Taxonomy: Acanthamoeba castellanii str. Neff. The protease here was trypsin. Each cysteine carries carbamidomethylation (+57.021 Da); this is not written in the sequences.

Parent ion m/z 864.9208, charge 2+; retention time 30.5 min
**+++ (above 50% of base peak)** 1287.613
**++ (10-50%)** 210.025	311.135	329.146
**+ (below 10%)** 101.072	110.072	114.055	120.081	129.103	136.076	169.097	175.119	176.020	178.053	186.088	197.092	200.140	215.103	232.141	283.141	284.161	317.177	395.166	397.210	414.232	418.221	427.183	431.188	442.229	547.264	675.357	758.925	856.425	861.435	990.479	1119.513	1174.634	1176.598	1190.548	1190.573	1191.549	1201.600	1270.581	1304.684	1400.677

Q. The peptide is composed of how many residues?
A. Residue count: 14.

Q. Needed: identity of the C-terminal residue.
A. That is arginine (R).

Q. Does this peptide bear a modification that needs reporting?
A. Yes. Present: acetylation on the N-terminus.

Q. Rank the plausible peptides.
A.
1. [+42.0106]-ATNIPAEEWKEWGR [99%]

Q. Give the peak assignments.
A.
175.119,y1
232.141,y2
418.221,y3
547.264,y4
675.357,y5
861.435,y6
990.479,y7
1119.513,y8
1190.548,y9
1287.613,y10
1400.677,y11
114.055,b1
215.103,b2
329.146,b3
442.229,b4
1270.581,y10-17
197.092,b2-18
311.135,b3-18
414.232,a4
169.097,internal PA
427.183,internal PAEE
1191.549,y9 iso1

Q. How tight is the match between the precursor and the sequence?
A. The deviation from the calculated m/z of 864.9206 is +0.2 ppm.

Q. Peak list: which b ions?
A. b1, b2, b3 and b4.

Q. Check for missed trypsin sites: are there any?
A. missed=1; after K10.

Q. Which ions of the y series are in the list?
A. y1, y2, y3, y4, y5, y6, y7, y8, y9, y10 and y11.